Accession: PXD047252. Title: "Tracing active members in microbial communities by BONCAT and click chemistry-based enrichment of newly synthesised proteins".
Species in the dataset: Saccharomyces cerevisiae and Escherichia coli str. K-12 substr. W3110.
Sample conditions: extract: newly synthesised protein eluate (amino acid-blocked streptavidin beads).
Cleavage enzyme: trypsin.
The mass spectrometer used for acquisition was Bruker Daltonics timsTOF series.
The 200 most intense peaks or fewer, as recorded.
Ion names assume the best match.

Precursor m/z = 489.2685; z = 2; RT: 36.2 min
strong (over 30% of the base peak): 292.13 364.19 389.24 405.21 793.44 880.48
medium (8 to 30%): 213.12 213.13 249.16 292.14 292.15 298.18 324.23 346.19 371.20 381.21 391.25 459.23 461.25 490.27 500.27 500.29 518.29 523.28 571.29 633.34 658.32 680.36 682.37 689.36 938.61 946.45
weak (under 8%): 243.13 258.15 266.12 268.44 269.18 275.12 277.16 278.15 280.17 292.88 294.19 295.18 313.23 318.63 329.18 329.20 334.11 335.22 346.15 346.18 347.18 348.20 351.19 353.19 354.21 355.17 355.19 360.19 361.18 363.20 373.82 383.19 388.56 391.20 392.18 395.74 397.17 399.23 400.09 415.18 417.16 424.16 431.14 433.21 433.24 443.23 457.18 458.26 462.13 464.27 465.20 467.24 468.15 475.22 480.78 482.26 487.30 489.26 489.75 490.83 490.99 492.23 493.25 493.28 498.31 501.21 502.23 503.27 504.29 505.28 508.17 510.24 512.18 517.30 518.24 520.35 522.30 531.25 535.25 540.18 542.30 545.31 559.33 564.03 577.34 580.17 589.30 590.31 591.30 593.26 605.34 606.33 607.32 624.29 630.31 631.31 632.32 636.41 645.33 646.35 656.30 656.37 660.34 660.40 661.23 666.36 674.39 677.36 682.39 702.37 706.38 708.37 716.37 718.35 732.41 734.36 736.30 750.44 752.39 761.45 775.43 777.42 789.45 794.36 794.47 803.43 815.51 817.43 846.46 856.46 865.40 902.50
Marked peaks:
389.24	y3
517.30	y4
680.36	y5
793.44	y6
880.48	y7
298.18	b3
461.25	b4
589.30	b5
702.37	b6
500.27	y4-NH3
775.43	y6-H2O
280.17	b3-H2O
443.23	b4-H2O
571.29	b5-H2O
674.39	a6
364.19	SLY internal
405.21	LYQ internal
Sequences that fit:
1) PSLYQLEK | 0.99
Modifications: none | Monoisotopic mass: 976.5229 Da | Mass error: -0.5 ppm | Source protein: Glucose-6-phosphate 1-dehydrogenase (zwf, Q8XCJ6) | Protein's organism: Escherichia coli | Precursor neutral mass: 976.522 Da | Termini: one end was not made by the enzyme